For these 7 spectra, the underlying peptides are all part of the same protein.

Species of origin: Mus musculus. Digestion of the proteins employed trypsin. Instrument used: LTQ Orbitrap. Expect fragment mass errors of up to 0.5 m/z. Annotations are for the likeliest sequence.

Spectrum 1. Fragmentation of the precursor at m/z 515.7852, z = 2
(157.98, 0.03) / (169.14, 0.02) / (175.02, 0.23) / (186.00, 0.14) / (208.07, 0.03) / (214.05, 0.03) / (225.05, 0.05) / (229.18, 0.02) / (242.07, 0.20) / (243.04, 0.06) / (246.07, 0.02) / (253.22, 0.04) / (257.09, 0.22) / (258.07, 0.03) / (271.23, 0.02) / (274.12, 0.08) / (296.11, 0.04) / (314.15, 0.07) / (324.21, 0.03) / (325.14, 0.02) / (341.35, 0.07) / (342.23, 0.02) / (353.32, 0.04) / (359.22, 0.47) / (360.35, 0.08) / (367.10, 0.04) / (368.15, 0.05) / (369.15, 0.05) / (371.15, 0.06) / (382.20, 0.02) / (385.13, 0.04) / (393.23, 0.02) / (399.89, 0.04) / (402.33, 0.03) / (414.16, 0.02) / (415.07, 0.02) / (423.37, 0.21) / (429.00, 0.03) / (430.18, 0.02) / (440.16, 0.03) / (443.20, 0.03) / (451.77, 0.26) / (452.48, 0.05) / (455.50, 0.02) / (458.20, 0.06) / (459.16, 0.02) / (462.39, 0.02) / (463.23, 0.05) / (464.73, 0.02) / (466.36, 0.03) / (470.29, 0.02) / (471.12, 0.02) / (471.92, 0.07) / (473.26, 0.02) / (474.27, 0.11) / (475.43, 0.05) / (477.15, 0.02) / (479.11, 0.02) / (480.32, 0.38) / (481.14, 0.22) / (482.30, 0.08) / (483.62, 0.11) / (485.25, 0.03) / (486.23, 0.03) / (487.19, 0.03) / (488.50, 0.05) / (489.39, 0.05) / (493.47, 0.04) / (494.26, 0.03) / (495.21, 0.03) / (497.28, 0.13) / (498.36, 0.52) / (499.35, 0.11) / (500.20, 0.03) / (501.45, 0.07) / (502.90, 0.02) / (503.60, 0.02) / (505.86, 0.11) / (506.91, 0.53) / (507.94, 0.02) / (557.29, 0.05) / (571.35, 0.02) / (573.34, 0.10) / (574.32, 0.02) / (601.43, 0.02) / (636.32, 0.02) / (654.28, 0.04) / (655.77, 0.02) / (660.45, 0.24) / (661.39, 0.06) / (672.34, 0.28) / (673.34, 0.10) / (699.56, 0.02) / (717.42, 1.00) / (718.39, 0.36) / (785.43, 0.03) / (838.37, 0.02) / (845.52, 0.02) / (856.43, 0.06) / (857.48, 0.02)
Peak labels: y1 at 175.02 | y3 at 359.22 | y4 at 474.27 | y5 at 573.34 | y6 at 660.45 | y7 at 717.42 | y8++ at 423.37 | y9++ at 451.77 | y10++ at 480.32 | b3 at 186.00 | b4 at 314.15 | b5 at 371.15 | b6 at 458.20 | b7 at 557.29 | b8 at 672.34 | b9 at 785.43 | b10 at 856.43 | b4-H2O at 296.11 | b6-H2O at 440.16 | b8-H2O at 654.28 | precursor-H2O++ at 506.91 | y3 13C at 360.35 | b6 13C at 459.16 | y4 13C at 475.43 | y5 13C at 574.32 | y6 13C at 661.39 | b8 13C at 673.34 | y7 13C at 718.39 | b10 13C at 857.48
Proposed peptide: AGGKGSVDLAR (confidence 99%)

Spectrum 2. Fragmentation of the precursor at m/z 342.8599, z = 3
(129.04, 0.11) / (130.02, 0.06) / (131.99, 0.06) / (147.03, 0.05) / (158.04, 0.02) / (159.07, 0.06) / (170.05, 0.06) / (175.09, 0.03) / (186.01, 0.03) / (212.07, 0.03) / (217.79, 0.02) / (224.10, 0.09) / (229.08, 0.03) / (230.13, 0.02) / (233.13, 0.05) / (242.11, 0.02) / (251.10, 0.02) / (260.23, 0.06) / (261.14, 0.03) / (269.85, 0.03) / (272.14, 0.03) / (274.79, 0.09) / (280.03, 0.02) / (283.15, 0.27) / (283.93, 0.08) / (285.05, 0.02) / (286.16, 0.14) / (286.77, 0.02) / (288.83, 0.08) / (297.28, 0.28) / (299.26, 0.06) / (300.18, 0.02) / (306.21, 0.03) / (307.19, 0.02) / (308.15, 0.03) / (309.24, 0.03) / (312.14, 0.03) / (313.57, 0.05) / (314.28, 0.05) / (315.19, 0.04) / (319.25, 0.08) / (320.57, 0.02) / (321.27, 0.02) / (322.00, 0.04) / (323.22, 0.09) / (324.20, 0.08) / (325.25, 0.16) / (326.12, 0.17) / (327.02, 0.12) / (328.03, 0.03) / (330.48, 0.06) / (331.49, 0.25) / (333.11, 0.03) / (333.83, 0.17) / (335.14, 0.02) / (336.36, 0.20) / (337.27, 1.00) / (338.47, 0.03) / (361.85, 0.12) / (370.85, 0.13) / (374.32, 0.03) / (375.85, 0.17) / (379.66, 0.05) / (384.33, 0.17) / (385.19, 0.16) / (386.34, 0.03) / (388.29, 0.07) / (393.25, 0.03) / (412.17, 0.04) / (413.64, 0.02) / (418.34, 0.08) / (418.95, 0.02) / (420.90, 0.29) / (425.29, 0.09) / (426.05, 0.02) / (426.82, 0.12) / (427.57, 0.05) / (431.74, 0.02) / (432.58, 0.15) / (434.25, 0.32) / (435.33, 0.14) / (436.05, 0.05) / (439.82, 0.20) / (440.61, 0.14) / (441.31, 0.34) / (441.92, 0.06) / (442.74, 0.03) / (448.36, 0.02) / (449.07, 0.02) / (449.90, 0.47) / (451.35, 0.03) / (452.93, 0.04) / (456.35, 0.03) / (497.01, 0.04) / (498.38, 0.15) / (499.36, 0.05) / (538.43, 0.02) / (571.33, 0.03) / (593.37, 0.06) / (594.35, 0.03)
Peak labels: y2 at 260.23 | y3 at 434.25 | y4 at 571.33 | y4++ at 286.16 | y6++ at 420.90 | b3 at 456.35 | b4 at 593.37 | b4++ at 297.28 | b5++ at 384.33 | y2-H2O at 242.11 | b2-H2O at 325.25 | b2-NH3 at 326.12 | precursor-H2O+++ at 337.27 | b4 13C at 594.35
Proposed peptide: WRLHC(pam)LK (confidence 90%)

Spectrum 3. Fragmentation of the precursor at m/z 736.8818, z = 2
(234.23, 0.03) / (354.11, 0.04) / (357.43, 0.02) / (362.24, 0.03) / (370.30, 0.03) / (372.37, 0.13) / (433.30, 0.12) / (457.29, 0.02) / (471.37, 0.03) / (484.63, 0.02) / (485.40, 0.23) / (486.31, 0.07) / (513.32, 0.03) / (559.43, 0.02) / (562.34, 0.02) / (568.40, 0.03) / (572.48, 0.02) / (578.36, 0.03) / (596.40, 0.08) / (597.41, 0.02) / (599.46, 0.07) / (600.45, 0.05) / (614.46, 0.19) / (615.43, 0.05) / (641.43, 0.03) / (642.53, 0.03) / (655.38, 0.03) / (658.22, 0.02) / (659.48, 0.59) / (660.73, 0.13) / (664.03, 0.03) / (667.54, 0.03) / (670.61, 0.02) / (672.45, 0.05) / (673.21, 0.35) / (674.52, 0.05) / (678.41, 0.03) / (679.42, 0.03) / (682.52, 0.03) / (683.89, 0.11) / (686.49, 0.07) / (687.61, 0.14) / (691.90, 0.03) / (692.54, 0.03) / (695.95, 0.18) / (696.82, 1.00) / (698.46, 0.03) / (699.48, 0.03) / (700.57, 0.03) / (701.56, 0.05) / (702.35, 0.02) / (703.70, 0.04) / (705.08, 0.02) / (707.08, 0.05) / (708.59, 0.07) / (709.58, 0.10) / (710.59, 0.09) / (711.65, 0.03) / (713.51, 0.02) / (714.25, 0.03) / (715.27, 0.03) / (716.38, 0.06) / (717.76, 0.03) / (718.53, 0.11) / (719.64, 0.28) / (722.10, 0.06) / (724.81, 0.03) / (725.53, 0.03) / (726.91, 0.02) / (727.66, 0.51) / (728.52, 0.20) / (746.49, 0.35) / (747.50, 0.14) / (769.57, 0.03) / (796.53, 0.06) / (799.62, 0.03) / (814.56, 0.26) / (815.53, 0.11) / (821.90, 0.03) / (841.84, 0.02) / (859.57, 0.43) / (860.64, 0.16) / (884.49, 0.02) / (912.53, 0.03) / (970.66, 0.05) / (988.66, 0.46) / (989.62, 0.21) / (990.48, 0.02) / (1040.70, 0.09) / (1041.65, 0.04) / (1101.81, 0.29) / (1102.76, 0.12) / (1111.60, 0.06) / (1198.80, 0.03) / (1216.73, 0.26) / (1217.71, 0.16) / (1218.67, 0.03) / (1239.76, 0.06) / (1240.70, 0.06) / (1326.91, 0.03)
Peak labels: y2 at 234.23 | y3 at 362.24 | y4 at 433.30 | y5 at 562.34 | y6 at 659.48 | y7 at 746.49 | y8 at 859.57 | y9 at 988.66 | y10 at 1101.81 | y11 at 1216.73 | y12++ at 673.21 | b4 at 372.37 | b5 at 485.40 | b6 at 614.46 | b8 at 814.56 | b10 at 1040.70 | b11 at 1111.60 | b12 at 1239.76 | y6-H2O at 641.43 | y9-H2O at 970.66 | y11-H2O at 1198.80 | b6-H2O at 596.40 | b7-H2O at 709.58 | b8-H2O at 796.53 | b5 13C at 486.31 | b6 13C at 615.43 | y7 13C at 747.50 | b8 13C at 815.53 | y8 13C at 860.64 | y9 13C at 989.62 | b10 13C at 1041.65 | y10 13C at 1102.76 | y11 13C at 1217.71
Proposed peptide: GAKDIELSPEAQSK (confidence 99%)

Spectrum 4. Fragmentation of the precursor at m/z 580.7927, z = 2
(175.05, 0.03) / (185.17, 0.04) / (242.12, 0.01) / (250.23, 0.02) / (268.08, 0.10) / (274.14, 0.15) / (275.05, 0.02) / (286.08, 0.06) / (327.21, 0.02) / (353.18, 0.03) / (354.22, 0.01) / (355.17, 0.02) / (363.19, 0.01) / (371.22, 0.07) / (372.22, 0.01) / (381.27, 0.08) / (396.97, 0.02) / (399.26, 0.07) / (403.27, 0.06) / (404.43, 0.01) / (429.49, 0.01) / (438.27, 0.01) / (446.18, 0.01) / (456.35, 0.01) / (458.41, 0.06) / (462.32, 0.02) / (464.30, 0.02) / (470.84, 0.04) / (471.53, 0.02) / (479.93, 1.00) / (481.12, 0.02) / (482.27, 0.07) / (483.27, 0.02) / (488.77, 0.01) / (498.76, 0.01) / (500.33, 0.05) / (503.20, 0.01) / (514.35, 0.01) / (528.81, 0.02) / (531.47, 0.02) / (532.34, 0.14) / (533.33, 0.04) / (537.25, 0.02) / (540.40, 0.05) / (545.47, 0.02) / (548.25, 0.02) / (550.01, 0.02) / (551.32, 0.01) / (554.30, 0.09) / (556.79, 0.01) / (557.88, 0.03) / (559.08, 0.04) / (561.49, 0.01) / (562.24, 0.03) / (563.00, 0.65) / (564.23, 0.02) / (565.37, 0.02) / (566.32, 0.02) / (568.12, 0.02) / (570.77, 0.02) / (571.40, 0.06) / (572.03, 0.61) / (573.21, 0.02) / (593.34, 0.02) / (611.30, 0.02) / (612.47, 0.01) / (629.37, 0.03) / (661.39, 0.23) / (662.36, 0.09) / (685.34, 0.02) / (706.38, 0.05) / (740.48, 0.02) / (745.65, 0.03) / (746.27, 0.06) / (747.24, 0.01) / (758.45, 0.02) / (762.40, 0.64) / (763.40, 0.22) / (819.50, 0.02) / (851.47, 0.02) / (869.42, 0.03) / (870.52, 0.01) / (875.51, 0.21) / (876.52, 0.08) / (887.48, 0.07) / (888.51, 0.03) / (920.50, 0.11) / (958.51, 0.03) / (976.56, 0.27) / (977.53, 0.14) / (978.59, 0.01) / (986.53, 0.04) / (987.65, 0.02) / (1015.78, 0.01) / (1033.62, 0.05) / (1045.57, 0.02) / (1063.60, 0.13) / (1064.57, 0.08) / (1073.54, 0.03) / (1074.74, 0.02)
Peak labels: y1 at 175.05 | y2 at 274.14 | y3 at 403.27 | y4 at 532.34 | y5 at 661.39 | y6 at 762.40 | y7 at 875.51 | y8 at 976.56 | y9 at 1063.60 | b2 at 185.17 | b4 at 399.26 | b5 at 500.33 | b6 at 629.37 | b8 at 887.48 | b9 at 986.53 | y8-H2O++ at 479.93 | y9-H2O at 1045.57 | b3-H2O at 268.08 | b4-H2O at 381.27 | b5-H2O at 482.27 | b6-H2O at 611.30 | b8-H2O at 869.42 | a4 at 371.22 | precursor-H2O++ at 572.03 | y3 13C at 404.43 | b5-H2O 13C at 483.27 | y4 13C at 533.33 | y5 13C at 662.36 | y6 13C at 763.40 | b8-H2O 13C at 870.52 | y7 13C at 876.52 | b8 13C at 888.51 | y8 13C at 977.53 | b9 13C at 987.65 | y9 13C at 1064.57
Proposed peptide: PSTLTEEEVR (confidence 99%)

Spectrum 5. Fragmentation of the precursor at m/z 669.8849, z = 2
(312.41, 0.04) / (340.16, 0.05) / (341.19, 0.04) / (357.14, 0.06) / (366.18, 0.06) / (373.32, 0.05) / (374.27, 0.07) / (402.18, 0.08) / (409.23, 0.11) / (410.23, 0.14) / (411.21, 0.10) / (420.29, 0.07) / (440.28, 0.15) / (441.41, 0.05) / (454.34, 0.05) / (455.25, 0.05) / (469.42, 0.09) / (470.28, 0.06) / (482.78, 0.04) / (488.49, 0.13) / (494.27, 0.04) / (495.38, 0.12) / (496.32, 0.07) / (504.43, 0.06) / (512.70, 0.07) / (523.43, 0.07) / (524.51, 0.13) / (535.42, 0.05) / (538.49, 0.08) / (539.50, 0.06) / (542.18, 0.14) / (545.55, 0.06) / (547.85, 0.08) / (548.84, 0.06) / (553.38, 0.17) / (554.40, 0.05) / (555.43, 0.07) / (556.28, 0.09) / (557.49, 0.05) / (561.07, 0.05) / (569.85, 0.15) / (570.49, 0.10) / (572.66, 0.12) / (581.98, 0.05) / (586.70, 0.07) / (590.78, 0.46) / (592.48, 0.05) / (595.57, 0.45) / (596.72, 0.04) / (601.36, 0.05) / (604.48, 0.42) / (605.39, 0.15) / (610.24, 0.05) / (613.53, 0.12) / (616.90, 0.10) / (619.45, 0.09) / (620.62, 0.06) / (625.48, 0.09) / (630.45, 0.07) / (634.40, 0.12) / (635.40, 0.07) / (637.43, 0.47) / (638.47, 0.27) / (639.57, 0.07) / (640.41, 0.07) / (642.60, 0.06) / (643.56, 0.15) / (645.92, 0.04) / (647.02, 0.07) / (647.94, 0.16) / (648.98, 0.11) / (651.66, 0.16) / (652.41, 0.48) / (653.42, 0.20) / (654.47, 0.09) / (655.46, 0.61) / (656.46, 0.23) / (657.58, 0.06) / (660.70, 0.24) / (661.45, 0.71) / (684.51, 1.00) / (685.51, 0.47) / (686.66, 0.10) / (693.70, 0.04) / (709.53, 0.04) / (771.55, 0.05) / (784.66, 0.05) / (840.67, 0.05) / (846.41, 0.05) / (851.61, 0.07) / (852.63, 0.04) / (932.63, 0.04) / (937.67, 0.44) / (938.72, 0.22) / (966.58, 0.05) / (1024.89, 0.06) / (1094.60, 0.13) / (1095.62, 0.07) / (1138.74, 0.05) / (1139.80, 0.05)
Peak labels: y3 at 373.32 | y4 at 488.49 | y6 at 684.51 | y8 at 840.67 | y9 at 937.67 | y9++ at 469.42 | y12 at 1138.74 | y12++ at 569.85 | y13++ at 613.53 | b5 at 402.18 | b7 at 556.28 | b8 at 655.46 | b10 at 851.61 | b11 at 966.58 | b12 at 1094.60 | b8-H2O at 637.43 | a5 at 374.27 | b13++ or y13-H2O++ at 604.48 | b8 13C at 656.46 | y6 13C at 685.51 | b10 13C at 852.63 | y9 13C at 938.72 | b12 13C at 1095.62
Proposed peptide: LSGGSPGVPVDKLI (confidence 99%)

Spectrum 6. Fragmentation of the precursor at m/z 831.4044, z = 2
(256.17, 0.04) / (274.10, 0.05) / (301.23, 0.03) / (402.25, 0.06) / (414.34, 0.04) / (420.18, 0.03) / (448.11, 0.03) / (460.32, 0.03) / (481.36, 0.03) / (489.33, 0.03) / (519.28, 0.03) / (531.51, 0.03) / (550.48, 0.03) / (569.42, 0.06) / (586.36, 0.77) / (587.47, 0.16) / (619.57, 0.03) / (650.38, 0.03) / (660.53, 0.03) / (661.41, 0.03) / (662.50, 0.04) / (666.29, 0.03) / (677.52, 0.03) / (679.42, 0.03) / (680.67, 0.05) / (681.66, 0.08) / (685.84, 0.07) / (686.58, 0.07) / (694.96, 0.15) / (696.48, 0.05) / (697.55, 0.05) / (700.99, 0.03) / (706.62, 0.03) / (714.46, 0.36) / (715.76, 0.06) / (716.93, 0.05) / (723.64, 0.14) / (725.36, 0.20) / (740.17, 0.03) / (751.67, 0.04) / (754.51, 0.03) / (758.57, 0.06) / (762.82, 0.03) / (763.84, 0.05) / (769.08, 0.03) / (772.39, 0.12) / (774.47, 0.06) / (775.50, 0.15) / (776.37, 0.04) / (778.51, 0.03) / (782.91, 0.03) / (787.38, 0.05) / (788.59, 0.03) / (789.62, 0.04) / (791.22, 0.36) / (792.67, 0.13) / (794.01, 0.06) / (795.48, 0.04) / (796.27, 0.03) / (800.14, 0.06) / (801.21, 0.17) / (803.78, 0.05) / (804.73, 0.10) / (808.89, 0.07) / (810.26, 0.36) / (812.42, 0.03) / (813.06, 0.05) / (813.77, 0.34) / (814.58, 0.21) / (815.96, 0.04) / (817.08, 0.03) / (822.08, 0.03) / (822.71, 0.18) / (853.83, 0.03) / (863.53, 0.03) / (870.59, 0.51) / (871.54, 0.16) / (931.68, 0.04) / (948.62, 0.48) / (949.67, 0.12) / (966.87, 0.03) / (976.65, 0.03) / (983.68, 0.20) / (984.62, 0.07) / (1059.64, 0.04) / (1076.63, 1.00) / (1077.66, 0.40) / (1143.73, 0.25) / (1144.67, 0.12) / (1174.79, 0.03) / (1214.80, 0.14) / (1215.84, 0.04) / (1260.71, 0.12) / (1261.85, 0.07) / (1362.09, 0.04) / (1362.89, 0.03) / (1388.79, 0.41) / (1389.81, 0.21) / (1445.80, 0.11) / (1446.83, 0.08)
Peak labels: y4 at 402.25 | y5 at 489.33 | y6 at 586.36 | y7 at 714.46 | y8 at 870.59 | y9 at 983.68 | y10 at 1143.73 | y11 at 1214.80 | b3 at 301.23 | b6 at 679.42 | b7 at 792.67 | b8 at 948.62 | b9 at 1076.63 | b11 at 1260.71 | b12 at 1388.79 | b12++ at 694.96 | b13 at 1445.80 | b13++ at 723.64 | y6-NH3 at 569.42 | y7-H2O at 696.48 | b6-H2O at 661.41 | b6-NH3 at 662.50 | b7-H2O at 774.47 | b7-NH3 at 775.50 | b9-NH3 at 1059.64 | precursor-H2O++ at 822.71 | y6 13C at 587.47 | b7-NH3 13C at 776.37 | y8 13C at 871.54 | b8 13C at 949.67 | y9 13C at 984.62 | b9 13C at 1077.66 | y10 13C at 1144.67 | y11 13C at 1215.84 | b11 13C at 1261.85 | b12 13C at 1389.81 | b13 13C at 1446.83
Proposed peptide: VNSFAC(cam)LRQPSQGPT (confidence 99%)

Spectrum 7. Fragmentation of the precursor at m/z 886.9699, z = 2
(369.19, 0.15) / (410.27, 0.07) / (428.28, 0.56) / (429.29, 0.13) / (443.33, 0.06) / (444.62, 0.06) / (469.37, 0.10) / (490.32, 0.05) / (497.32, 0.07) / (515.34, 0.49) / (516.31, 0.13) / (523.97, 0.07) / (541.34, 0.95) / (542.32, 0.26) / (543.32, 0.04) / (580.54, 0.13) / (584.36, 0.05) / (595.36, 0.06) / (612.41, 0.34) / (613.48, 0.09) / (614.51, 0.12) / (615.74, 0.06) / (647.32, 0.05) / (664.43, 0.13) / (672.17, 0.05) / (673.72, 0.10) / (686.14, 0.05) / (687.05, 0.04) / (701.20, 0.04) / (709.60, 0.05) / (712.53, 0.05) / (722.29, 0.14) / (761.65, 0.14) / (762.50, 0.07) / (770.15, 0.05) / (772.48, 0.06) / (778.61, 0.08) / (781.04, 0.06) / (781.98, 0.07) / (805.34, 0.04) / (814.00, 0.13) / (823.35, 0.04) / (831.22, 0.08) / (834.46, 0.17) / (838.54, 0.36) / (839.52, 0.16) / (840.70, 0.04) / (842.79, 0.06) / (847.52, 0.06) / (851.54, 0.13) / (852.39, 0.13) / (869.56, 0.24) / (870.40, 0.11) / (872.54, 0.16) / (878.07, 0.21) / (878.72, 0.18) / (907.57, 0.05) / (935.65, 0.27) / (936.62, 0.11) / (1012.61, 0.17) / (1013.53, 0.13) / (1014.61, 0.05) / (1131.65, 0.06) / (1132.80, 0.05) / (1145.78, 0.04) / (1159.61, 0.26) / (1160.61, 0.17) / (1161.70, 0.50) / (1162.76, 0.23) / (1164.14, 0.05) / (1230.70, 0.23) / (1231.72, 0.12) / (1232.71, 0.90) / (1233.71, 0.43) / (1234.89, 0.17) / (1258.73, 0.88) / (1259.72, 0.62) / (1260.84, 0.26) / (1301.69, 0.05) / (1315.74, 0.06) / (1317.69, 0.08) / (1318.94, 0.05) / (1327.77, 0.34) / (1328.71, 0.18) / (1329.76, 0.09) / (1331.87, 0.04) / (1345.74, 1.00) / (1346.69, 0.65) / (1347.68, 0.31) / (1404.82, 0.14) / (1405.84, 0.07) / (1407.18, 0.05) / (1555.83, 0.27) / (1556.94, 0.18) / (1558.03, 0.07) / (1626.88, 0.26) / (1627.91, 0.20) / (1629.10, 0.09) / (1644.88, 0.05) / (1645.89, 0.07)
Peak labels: y4 at 428.28 | y5 at 515.34 | y6 at 614.51 | y7 at 761.65 | y8 at 935.65 | y10 at 1161.70 | y11 at 1232.71 | y12 at 1347.68 | y13 at 1404.82 | y14++ at 781.04 | b3 at 369.19 | b5 at 541.34 | b6 at 612.41 | b7 at 709.60 | b8 at 838.54 | b9 at 1012.61 | b10 at 1159.61 | b10++ at 580.54 | b11 at 1258.73 | b12 at 1345.74 | b14 at 1555.83 | b15 at 1626.88 | b15++ at 814.00 | y4-H2O at 410.27 | y5-H2O at 497.32 | b6-NH3 at 595.36 | b12-H2O at 1327.77 | a6 at 584.36 | a10 at 1131.65 | a11 at 1230.70 | a12 at 1317.69 | precursor-H2O++ at 878.07 | y4 13C at 429.29 | y5 13C at 516.31 | b5 13C at 542.32 | b6 13C at 613.48 | y7 13C at 762.50 | b8 13C at 839.52 | y8 13C at 936.62 | b9 13C at 1013.53 | b10 13C at 1160.61 | y10 13C at 1162.76 | y11 13C at 1233.71 | b11 13C at 1259.72 | b12 13C at 1346.69 | y13 13C at 1405.84 | b14 13C at 1556.94 | b15 13C at 1627.91
Proposed peptide: LVRGDAPEC(pam)FVSPLAK (confidence 90%)

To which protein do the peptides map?
Monofunctional C1-tetrahydrofolate synthase, mitochondrial (Mthfd1l, Q3V3R1).

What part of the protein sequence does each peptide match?
LVRGDAPECFVSPLAK (189-204), LSGGSPGVPVDKLI (299-312), WRLHCLK (345-351), VNSFACLRQPSQGPT (445-459), PSTLTEEEVR (549-558), AGGKGSVDLAR (832-842), GAKDIELSPEAQSK (877-890).

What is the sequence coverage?
9% (87 of 977 residues).